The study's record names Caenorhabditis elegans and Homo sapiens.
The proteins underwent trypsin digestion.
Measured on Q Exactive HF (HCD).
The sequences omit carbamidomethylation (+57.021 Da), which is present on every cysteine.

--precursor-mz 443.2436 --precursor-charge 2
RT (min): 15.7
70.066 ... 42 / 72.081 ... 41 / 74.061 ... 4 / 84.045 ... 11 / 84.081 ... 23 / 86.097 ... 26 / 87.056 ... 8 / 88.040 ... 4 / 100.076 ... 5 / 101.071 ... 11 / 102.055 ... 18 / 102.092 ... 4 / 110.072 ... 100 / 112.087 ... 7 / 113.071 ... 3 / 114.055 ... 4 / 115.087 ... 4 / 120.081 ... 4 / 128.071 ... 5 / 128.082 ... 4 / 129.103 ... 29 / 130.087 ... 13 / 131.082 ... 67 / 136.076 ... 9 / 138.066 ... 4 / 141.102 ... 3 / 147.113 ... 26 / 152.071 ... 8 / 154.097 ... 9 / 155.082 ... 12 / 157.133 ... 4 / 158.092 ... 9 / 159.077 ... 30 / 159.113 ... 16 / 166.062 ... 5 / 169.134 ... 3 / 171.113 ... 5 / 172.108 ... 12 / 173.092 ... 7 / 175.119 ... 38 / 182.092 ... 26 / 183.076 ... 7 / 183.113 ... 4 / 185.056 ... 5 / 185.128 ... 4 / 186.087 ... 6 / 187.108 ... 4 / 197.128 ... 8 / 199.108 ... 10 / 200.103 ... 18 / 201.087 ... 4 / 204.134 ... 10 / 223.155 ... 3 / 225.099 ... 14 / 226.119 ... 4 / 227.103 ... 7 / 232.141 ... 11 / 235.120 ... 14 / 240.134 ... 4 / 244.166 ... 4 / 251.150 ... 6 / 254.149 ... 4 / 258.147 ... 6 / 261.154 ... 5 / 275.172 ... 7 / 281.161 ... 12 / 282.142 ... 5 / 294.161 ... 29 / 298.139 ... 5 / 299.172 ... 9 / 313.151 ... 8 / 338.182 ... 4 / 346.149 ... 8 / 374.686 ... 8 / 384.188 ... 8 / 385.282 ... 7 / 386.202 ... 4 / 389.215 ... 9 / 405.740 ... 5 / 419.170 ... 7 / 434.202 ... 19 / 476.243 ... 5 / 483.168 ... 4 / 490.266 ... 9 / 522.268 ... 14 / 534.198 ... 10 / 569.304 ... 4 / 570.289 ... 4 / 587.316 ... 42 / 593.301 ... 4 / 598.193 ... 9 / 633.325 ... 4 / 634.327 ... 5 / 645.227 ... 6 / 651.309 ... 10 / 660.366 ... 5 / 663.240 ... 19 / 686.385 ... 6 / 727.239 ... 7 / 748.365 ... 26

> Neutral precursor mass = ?
By the relation M = (m/z − 1.00728) × 2, M is 884.473 Da.

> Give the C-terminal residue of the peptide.
It is lysine (K).

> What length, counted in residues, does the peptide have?
Number of residues: 9.

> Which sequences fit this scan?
{"QAVPTNAGK": "99%"}

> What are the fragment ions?
y1: 147.113
y2: 204.134
y3: 275.172
y4: 389.215
y5: 490.266
y6: 587.316
y6^2: 294.161
y7: 686.385
b2: 200.103
b3: 299.172
y1-H2O: 129.103
y1-NH3: 130.087
y2-NH3: 187.108
y3-NH3: 258.147
y6-H2O: 569.304
y6-NH3: 570.289
b2-H2O: 182.092
b2-NH3: 183.076
b3-H2O: 281.161
b3-NH3: 282.142
b6-H2O: 593.301
a1: 101.071
a2: 172.108
int PTN: 313.151
int PTNA: 384.188
P immonium: 70.066
V immonium: 72.081
T immonium: 74.061
Q-NH3 immonium: 84.045
K-NH3 immonium: 84.081
N immonium: 87.056

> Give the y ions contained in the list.
y1, y2, y3, y4, y5, y6 and y7.

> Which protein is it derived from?
KASH (Klarsicht/ANC-1/Syne Homology) Domain Protein (kdp-1, Q95PZ1, Caenorhabditis elegans), residues 22 to 30.

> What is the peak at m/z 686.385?
That's y7 at m/z 686.385, in other words the last 7 residues (VPTNAGK), charge 1+.